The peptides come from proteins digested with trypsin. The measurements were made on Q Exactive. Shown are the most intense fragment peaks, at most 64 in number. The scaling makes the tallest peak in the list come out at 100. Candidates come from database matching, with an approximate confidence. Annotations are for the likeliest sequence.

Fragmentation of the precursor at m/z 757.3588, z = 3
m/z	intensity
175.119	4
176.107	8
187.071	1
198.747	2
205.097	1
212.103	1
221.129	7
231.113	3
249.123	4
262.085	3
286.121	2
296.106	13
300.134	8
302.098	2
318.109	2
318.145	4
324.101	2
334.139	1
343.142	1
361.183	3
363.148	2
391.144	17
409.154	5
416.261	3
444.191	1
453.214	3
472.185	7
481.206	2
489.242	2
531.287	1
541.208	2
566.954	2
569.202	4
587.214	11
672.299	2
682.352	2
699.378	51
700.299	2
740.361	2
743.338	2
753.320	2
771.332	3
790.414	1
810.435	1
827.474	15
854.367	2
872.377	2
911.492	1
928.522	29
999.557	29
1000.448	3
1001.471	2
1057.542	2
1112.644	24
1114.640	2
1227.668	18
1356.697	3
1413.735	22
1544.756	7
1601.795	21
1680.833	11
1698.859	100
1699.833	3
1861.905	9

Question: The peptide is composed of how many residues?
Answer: A total of 20 residues.

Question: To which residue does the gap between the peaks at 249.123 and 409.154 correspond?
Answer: Subtraction gives 160.031, which matches the residue mass of cysteine (C) with carbamidomethylation (160.031).

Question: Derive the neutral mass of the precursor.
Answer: 2269.055 Da, where the mass equals 3 times (m/z − 1.00728).

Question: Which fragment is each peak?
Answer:
175.119 y1 +R
361.183 y3 +GE
489.242 y4 +Q
699.378 y6 +PL
827.474 y7 +K
928.522 y8 +T
999.557 y9 +A
1112.644 y10 +L
1227.668 y11 +D
1413.735 y13 +GE
1601.795 y15 +GM
1698.859 y16 +P
1861.905 y17 +Y
249.123 b2 +FT
409.154 b3 +C[+57.0215]
682.352 y6-NH3
911.492 y8-NH3
1680.833 y16-H2O
231.113 b2-H2O
391.144 b3-H2O
221.129 a2
187.071 internal GE
262.085 internal TC[+57.0215]
286.121 internal PGM
296.106 internal C[+57.0215]Y-CO
302.098 internal GED
318.109 internal MGE
318.145 internal YPG
324.101 internal C[+57.0215]Y
343.142 internal PGMG
472.185 internal PGMGE
587.214 internal PGMGED

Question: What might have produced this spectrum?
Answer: FTC[+57.0215]YPGMGEDLATKPLQGER
Confidence: 0.99

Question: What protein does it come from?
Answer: DJ-1/PfpI family protein (FUT82_01105, A0AAE6IWM4, Treponema phagedenis), residues 127 to 146 (not unique: other genes encoding it, 1).